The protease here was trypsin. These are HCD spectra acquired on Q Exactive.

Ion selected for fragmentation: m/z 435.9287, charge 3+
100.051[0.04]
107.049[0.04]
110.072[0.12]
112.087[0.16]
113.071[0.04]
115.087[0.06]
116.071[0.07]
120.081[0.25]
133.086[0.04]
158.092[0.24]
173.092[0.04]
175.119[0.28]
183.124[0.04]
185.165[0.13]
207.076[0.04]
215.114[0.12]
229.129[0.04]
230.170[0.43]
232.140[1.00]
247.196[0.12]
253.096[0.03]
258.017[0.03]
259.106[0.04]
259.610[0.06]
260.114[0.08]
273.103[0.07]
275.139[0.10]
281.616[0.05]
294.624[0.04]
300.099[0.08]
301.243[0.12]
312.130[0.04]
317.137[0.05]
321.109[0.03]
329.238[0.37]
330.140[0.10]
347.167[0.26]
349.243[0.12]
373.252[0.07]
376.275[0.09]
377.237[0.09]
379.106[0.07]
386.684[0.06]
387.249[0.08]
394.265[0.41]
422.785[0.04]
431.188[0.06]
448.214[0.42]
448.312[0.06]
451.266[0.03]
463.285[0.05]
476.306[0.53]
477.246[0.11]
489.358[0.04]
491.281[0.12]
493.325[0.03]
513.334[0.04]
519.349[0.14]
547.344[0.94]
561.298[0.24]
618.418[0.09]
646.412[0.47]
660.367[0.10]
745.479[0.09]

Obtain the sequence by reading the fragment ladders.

For the precursor at m/z 435.9287 in charge state 3+, the neutral mass is 1304.764 Da.

y ladder (C-terminus first), start = water + proton (19.018):
y1 175.119: +156.101 = R
y2 232.140: +57.021 = G
y3 347.167: +115.027 = D
y4 448.214: +101.047 = T
y5 561.298: +113.084 = L/I
y6 660.367: +99.069 = V
Remainder from the last y ion to MH+: 645.40 = unidentified residues

b series, N-terminal residue first, counted from a proton (1.007):
b1 329.238: +328.231 = V with the terminal +229.16
b2 476.306: +147.068 = F
b3 547.344: +71.038 = A
b4 646.412: +99.068 = V
b5 745.479: +99.067 = V

The match is the peptide [TMT6plex]-VFAVVITDGR. Its calculated mass is 1304.766 Da. The masses do not tell L from I, so that choice is not read from the ladders.

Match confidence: 99%
Annotated peaks: 112.09 [immonium R-NH3] | 120.08 [immonium F] | 158.09 [y1-NH3] | 175.12 [y1] | 215.11 [y2-NH3] | 230.17 [cleaved tag] | 232.14 [y2] | 301.24 [a1] | 329.24 [b1] | 330.14 [y3-NH3] | 347.17 [y3] | 431.19 [y4-NH3] | 448.21 [y4] | 448.31 [a2] | 476.31 [b2] | 519.35 [a3] | 547.34 [b3] | 561.30 [y5] | 618.42 [a4] | 646.41 [b4] | 660.37 [y6] | 745.48 [b5]